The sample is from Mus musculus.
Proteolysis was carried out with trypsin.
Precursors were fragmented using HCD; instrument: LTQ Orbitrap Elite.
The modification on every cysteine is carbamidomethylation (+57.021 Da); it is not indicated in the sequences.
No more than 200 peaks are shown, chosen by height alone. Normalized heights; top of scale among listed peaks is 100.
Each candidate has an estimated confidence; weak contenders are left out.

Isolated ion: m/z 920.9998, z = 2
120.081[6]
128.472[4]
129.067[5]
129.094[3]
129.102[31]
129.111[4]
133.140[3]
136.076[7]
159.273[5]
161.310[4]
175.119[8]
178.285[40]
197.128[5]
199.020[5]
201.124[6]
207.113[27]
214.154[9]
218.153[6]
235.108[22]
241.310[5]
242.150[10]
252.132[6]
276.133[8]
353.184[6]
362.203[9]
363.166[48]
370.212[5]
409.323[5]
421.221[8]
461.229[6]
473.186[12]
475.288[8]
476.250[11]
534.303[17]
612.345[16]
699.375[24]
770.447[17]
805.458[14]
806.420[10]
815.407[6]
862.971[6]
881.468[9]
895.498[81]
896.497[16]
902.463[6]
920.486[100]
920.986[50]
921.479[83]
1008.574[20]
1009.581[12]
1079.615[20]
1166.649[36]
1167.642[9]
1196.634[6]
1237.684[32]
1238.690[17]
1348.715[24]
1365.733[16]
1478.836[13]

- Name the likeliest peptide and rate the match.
  SFQIQASALPVSHISQK
Probability: 99%

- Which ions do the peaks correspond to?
  895.498 is y8 | 363.166 is b3 | 1166.649 is y11 | 1237.684 is y12 | 129.102 is y1-H2O | 207.113 is a2 | 699.375 is y6 | 1348.715 is b13-H2O | 235.108 is b2 | 1079.615 is y10 | 1008.574 is y9 | 1238.690 is y12 13C | 534.303 is internal PVSHI | 896.497 is y8 13C | 612.345 is y5 | 1365.733 is y13 | 1478.836 is y14 | 1009.581 is y9 13C | 476.250 is b4 | 242.150 is internal QI | 362.203 is y3 | 214.154 is internal QI-CO | 475.288 is y4 | 421.221 is internal PVSH | 276.133 is internal FQ | 815.407 is b8-H2O | 120.081 is immonium F | 201.124 is internal IS | 197.128 is internal PV

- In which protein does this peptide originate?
  Intermembrane lipid transfer protein VPS13A (Vps13a, Q5H8C4), residues 805 to 821.

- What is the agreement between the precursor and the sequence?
  Theory gives m/z 920.9994; the error is then +0.4 ppm.

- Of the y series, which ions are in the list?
  y3, y4, y5, y6, y8, y9, y10, y11, y12, y13 and y14.

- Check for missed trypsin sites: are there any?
  There are none.